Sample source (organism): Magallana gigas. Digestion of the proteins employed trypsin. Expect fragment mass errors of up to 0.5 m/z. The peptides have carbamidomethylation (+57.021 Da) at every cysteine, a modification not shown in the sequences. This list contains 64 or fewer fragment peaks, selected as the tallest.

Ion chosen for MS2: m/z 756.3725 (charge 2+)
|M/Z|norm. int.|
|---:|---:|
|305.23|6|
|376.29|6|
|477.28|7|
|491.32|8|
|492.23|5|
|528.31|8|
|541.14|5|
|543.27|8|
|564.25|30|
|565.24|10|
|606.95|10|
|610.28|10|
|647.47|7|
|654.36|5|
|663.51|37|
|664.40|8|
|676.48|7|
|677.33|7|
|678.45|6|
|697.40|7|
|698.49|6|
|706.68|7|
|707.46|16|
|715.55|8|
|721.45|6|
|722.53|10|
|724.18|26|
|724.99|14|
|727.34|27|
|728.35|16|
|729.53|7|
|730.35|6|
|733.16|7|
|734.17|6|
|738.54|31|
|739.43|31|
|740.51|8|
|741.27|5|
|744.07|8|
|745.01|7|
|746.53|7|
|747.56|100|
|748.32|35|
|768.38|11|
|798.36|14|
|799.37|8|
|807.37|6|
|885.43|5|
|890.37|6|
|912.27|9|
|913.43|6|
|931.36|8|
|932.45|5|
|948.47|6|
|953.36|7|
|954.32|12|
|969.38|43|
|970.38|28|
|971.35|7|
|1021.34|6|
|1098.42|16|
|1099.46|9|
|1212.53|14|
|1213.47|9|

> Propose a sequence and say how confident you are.
VSLNEGNAYSTATGK
Reliability: 0.99

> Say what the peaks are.
305.23 -> y3, 376.29 -> y4, 477.28 -> y5, 543.27 -> b5, 564.25 -> y6, 565.24 -> y6 iso1, 606.95 -> y12^2, 663.51 -> y13^2, 697.40 -> b7-17, 727.34 -> y7, 728.35 -> y7 iso1, 747.56 -> precursor-18^2, 768.38 -> b8-17, 798.36 -> y8, 799.37 -> y8 iso1, 912.27 -> y9, 913.43 -> y9 iso1, 931.36 -> b9-17, 932.45 -> b9-17 iso1, 948.47 -> b9, 969.38 -> y10, 970.38 -> y10 iso1, 1098.42 -> y11, 1099.46 -> y11 iso1, 1212.53 -> y12, 1213.47 -> y12 iso1

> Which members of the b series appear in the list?
b5 and b9.

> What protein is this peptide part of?
C1q domain-containing protein (A0A8W8LMI7), residues 79 to 93; it is shared, with other genes numbering 1.

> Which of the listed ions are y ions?
y3, y4, y5, y6, y7, y8, y9, y10, y11, y12 and y13.